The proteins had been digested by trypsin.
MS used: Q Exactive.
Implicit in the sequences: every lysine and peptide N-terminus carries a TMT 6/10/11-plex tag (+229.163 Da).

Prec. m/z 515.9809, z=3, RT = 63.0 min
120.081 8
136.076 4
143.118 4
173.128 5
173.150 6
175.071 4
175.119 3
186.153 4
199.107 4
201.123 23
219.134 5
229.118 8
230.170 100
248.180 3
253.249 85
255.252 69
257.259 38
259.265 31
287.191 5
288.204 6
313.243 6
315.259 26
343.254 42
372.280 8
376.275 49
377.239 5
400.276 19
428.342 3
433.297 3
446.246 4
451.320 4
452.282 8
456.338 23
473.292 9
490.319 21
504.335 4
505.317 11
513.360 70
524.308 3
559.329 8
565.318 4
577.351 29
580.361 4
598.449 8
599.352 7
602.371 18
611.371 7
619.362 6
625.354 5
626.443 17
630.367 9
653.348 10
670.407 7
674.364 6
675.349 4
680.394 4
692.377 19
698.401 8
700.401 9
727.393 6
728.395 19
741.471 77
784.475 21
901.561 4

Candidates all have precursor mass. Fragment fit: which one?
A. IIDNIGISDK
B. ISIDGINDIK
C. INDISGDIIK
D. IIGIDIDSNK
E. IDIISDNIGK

The answer is D.

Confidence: 0.99
Assignments:
376.28 → y1
490.32 → y2
577.35 → y3
692.38 → y4
343.25 → b1
456.34 → b2
513.36 → b3
626.44 → b4
741.47 → b5
473.29 → y2-NH3
674.36 → y4-H2O
675.35 → y4-NH3
315.26 → a1
428.34 → a2
598.45 → a4
230.17 → tag ion